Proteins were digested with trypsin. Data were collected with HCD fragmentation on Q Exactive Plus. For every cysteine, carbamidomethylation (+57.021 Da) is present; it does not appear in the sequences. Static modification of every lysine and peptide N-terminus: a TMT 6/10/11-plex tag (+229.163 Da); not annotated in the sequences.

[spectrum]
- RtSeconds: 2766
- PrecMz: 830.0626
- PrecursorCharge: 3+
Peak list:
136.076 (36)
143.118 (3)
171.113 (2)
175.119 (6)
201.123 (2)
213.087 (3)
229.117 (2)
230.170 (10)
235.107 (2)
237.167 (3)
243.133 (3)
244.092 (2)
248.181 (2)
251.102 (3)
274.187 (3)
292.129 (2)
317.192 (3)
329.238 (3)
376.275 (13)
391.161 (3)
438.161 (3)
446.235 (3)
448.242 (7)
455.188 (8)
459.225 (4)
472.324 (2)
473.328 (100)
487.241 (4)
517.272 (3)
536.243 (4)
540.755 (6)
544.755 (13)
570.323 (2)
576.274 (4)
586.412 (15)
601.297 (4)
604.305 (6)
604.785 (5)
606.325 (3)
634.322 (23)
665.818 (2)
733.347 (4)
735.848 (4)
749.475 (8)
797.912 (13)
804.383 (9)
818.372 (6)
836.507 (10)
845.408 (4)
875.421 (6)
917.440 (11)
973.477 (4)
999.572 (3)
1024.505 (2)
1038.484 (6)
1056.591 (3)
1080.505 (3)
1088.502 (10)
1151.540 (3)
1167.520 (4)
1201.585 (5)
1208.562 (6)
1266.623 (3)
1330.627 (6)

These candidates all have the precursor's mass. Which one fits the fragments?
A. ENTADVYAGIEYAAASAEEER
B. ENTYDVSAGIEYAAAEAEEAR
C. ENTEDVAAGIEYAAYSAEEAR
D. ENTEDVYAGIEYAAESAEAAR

ENTEDVYAGIEYAAESAEAAR (D).

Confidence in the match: very high
Matched peaks: 175.119 -> y1; 317.192 -> y3; 446.235 -> y4; 517.272 -> y5; 604.305 -> y6; 733.347 -> y7; 804.383 -> y8; 875.421 -> y9; 1038.484 -> y10; 1167.520 -> y11; 818.372 -> b5; 917.440 -> b6; 1080.505 -> b7; 1151.540 -> b8; 1208.562 -> b9; 292.129 -> int. YAG; 136.076 -> immonium Y; 230.170 -> whole tag
Probable co-eluting peptide: AM[Oxidation]WPNQDLETGYSYLPK, 3+, precursor 829.76. Ions: 376.275 -> y1; 448.242 -> b2; 473.328 -> y2; 586.412 -> y3; 634.322 -> b3; 749.475 -> y4; 836.507 -> y5; 973.477 -> b6; 999.572 -> y6; 1056.591 -> y7; 1088.502 -> b7; 1201.585 -> b8; 1330.627 -> b9